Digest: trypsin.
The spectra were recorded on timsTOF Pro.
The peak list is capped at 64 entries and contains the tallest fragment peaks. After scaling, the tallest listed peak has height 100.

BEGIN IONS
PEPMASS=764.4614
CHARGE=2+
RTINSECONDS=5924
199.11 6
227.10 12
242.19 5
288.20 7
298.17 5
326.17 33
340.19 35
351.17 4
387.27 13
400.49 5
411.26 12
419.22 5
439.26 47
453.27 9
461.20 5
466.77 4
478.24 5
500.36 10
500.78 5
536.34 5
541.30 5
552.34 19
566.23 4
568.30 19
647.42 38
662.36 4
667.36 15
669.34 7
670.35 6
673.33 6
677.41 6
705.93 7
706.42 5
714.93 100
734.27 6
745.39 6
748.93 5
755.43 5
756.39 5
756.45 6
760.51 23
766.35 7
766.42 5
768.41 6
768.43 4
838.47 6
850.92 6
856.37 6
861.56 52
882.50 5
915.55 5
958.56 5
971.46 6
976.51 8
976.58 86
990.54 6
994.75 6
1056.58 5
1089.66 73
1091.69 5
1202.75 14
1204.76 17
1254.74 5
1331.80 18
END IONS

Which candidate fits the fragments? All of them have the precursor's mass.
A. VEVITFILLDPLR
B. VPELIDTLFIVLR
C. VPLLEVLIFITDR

The peptide is VPELIDTLFIVLR (B). The matched b and y ions number 3 for A, 16 for B and 5 for C.

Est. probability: 99%
Marked peaks: y2 = 288.20; y3 = 387.27; y4 = 500.36; y5 = 647.42; y6 = 760.51; y7 = 861.56; y8 = 976.58; y9 = 1089.66; y10 = 1202.75; y11 = 1331.80; y12²⁺ = 714.93; b3 = 326.17; b4 = 439.26; b5 = 552.34; b6 = 667.36; b7 = 768.41; y8-H2O = 958.56; y12-NH3²⁺ = 706.42; a3 = 298.17; a4 = 411.26; internal PE-CO = 199.11; internal PE = 227.10; internal PEL = 340.19; internal PELI = 453.27; internal PELID = 568.30